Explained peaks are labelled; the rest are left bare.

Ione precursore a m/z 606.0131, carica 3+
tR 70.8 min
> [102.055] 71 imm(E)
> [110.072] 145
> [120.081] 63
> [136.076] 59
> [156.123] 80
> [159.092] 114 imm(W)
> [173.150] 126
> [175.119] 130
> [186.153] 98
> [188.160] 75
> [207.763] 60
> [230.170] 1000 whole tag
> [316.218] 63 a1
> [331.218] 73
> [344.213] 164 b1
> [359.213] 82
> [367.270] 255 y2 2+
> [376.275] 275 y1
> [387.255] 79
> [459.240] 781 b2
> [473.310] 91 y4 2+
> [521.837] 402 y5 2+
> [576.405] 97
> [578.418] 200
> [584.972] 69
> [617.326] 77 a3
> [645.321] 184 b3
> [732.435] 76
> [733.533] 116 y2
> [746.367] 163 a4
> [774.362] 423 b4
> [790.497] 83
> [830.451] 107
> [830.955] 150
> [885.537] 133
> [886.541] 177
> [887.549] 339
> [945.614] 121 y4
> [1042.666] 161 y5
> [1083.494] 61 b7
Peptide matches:
#1 [TMT6plex]-NDWEPPDK[TMT6plex]K[TMT6plex] | 99%
Mods: a TMT 6/10/11-plex tag on the N-terminus, a TMT 6/10/11-plex tag on K8 and a TMT 6/10/11-plex tag on K9
Precursor mass error: +2.2 ppm
Protein match: Sorbin and SH3 domain containing 1 (Sorbs1, A0A286YCI8)
Residues: 303-311

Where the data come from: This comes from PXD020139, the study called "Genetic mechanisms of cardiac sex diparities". Organism: Mus musculus. Hearts lysed with or without subcellular fractionation, reduced (TCEP), alkylated (CAM), methanol/chloroform precipitated, trypsin digested, TMT 10-plex labelled (adult) or label-free (e9.5), StageTip or high-pH reversed-phase fractionated into 10 fractions, LC-MS/MS on Q Exactive HF. Experimental condition: material: heart; mixed conditions: sexes and strains or genotypes in one TMT set; fraction: 3. Digestion was done with trypsin. How were the spectra acquired? On Q Exactive HF, using HCD.